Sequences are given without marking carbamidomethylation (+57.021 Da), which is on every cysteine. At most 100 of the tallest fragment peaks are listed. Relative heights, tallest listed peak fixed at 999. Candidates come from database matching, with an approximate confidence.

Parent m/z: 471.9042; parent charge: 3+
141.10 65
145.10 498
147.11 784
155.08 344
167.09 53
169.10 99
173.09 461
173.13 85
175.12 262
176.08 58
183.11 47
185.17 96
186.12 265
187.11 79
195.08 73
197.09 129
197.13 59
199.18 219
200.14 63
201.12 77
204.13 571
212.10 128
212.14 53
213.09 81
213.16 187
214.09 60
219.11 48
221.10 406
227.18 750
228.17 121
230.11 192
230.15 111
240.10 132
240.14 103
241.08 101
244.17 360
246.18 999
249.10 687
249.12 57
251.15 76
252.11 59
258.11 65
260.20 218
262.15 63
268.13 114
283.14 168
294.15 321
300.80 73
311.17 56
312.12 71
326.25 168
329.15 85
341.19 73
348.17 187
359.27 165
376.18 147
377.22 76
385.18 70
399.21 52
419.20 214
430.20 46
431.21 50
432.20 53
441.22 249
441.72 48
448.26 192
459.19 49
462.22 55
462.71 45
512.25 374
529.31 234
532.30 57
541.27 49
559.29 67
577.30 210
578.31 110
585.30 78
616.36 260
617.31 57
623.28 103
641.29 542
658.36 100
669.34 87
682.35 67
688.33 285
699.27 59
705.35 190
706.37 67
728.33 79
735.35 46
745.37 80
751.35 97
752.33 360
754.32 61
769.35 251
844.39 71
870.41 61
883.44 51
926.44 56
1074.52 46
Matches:
1. (pyro)-QHVALHQEFHGK | near certain, 99%
Mods: cyclisation to pyroglutamate on the N-terminus; Calculated monoisotopic mass: 1412.6949 Da; Error: -2.9 ppm; Explained intensity: 23%; Species: Rattus norvegicus; Observed mass: 1412.691 Da
What each peak is:
y1: 147.11
y2-18: 186.12
y2-17: 187.11
y2: 204.13
a2: 221.10
b2: 249.10
y3: 341.19
b3: 348.17
b7^2: 399.21
b4: 419.20
y7^2: 441.72
b5: 532.30
y5: 617.31
b6: 669.34
y6-17: 728.33
y6: 745.37
b8: 926.44

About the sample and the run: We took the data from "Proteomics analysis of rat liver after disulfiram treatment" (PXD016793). Sample species: Rattus norvegicus. The sample: strain: Sprague-Dawley; material: liver; treatment: disulfiram; dose: 100 mg/kg body weight; medium: standard diet; time: 12 weeks. Protease: trypsin. Mass spectrometer Q Exactive, fragmentation HCD.